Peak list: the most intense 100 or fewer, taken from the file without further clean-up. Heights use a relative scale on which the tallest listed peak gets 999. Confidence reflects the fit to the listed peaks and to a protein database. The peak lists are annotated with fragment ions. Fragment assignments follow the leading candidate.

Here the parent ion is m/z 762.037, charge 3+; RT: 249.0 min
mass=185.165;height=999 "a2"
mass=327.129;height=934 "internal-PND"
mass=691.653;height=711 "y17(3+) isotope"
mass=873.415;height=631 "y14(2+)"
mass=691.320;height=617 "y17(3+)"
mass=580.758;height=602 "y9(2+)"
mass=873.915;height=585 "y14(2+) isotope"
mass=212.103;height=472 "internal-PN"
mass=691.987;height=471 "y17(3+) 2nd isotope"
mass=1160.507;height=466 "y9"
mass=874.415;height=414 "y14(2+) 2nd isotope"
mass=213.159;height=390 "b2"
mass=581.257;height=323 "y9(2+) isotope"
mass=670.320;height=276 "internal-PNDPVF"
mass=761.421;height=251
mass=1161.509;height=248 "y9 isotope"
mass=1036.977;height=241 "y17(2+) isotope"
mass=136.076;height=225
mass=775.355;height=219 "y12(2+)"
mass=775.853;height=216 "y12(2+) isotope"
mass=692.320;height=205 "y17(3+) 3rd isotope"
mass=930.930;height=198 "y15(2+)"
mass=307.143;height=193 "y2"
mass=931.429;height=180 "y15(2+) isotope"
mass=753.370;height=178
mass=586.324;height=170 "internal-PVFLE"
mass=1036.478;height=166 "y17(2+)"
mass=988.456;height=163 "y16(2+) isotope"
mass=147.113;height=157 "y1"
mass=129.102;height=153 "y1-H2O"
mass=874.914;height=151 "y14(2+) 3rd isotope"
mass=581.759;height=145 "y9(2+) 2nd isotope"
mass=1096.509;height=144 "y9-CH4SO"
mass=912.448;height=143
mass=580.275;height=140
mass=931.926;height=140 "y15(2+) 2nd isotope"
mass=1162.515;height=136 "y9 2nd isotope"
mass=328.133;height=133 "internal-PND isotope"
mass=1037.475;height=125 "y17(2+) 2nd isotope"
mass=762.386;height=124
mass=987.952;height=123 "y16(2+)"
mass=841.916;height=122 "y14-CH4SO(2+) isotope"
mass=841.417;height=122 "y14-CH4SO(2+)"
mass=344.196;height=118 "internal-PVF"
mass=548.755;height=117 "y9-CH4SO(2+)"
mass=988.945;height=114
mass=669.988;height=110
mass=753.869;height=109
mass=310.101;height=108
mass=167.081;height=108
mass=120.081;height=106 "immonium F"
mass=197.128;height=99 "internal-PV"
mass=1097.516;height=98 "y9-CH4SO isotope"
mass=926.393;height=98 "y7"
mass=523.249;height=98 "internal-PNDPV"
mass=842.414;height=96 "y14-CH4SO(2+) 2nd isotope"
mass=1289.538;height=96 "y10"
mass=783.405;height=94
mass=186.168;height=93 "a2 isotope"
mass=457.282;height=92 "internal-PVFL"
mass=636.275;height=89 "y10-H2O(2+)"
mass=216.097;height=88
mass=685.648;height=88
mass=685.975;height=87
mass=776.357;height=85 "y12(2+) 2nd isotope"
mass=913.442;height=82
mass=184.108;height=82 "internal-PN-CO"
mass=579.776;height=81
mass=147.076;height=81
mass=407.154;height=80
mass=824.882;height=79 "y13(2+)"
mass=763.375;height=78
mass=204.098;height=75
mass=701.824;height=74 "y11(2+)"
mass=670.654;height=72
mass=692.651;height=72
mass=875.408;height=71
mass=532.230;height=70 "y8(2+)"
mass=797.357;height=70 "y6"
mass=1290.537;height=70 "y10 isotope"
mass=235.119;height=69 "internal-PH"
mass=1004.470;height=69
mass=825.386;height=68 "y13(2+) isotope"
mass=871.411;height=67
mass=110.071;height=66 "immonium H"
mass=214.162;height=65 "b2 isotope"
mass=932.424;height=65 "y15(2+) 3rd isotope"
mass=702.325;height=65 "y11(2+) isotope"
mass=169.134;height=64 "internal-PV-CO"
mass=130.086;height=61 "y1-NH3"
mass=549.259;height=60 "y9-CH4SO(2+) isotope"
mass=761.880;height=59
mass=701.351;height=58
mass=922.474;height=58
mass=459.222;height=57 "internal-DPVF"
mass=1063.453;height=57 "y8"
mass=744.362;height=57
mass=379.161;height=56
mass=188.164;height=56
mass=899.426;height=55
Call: VLPNDPVFLEPHEEM[+15.9949]TLC[+57.0215]K (confident, 99%)
PTMs: oxidation on M15 and carbamidomethylation on C18 | Matched intensity: 82% | Precursor neutral mass: 2283.089 Da | Stretches of unproven order: V1-L2, E14-L17

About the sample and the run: organism=Homo sapiens. Sample details: extract: multidrug inhibitor bead kinase enrichment; method: 2 m monolithic silica-C18 column, Q Exactive. The peptides come from proteins digested with trypsin. Peptides were fragmented with HCD.